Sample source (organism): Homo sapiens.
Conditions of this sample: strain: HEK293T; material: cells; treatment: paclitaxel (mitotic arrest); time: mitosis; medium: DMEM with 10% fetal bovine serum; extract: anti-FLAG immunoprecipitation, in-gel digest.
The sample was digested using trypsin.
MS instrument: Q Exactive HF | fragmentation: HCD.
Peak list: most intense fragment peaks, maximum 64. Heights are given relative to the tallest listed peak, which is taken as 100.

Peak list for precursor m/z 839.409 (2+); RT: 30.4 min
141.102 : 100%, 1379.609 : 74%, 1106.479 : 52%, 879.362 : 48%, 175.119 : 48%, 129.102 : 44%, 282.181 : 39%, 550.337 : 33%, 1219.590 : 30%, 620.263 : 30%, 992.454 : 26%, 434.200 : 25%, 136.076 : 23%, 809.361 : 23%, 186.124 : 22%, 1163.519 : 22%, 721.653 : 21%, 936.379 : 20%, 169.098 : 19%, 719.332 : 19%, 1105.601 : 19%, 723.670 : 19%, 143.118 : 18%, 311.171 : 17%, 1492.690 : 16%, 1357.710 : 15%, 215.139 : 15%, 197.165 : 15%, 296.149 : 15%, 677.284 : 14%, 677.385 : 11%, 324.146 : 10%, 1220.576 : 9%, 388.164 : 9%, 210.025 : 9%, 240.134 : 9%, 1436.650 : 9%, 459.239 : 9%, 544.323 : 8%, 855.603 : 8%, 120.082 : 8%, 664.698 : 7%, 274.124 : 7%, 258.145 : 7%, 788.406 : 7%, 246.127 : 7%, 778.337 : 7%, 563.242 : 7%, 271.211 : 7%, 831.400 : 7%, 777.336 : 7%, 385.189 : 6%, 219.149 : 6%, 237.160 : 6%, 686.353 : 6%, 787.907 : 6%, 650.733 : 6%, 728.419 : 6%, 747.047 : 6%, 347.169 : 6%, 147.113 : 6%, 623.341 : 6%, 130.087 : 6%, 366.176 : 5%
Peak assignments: 175.119 -> y1+ +R, 347.169 -> y3+ +GD, 434.200 -> y4+ +S, 563.242 -> y5+ +E, 620.263 -> y6+ +G, 719.332 -> y7+ +V, 879.362 -> y8+ +C(+57.02), 992.454 -> y9+ +I, 1106.479 -> y10+ +N, 1379.609 -> y12+ +C(+57.02)L, 1492.690 -> y13+ +L, 186.124 -> b1+ +(+57.02)-K, 459.239 -> b3+ +LC(+57.02), 282.181 -> b2-NH3+, 271.211 -> a2+, 246.127 -> int(LC(+57.02)-CO), 274.124 -> int(LC(+57.02)), 388.164 -> int(C(+57.02)LN)
First choice: (+57.02)-KLC(+57.02)LNIC(+57.02)VGESGDR
ID confidence: 0.75
Could also be: K(+57.02)LC(+57.02)LNIC(+57.02)VGESGDR (0.15)
Localization is not certain.
Source protein: Large ribosomal subunit protein uL5 (RPL11, P62913)
Species: Homo sapiens
Measured neutral mass: 1676.803 Da